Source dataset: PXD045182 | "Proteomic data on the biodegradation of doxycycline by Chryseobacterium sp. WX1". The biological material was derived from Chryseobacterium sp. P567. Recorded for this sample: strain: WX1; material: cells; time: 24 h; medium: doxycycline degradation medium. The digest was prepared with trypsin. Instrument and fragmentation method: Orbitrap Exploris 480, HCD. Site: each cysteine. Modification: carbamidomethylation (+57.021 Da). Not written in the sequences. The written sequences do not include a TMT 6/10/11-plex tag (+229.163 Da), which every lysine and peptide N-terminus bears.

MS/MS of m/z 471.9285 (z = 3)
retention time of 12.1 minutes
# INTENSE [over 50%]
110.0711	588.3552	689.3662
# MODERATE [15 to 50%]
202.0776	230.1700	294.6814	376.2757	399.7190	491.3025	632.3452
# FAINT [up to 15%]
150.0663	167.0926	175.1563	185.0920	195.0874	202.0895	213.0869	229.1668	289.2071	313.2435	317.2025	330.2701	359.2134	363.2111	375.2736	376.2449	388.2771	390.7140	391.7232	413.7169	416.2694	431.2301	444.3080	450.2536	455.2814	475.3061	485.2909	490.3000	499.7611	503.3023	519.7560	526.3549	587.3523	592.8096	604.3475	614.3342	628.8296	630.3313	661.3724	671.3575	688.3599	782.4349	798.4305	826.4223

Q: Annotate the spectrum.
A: 376.28 is y(1) +K, 491.30 is y(2) +D, 588.36 is y(3) +P, 294.68 is y(3)++, 363.21 is y(4)++ +H, 782.43 is y(5) +G, 391.72 is y(5)++, 499.76 is y(7)++ +SE, 317.20 is b(1) +S, 416.27 is b(2) +V, 503.30 is b(3) +S, 632.35 is b(4) +E, 689.37 is b(5) +G, 826.42 is b(6) +H, 413.72 is b(6)++, 519.76 is b(8)++ +PD, 485.29 is b(3)-H2O, 614.33 is b(4)-H2O, 671.36 is b(5)-H2O, 289.21 is a(1), 388.28 is a(2), 475.31 is a(3), 604.35 is a(4), 661.37 is a(5), 798.43 is a(6), 167.09 is internal GH-CO, 185.09 is internal PD-CO, 195.09 is internal GH, 213.09 is internal PD, 110.07 is H immonium, 230.17 is tag ion

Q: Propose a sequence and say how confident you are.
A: SVSEGHPDK - confident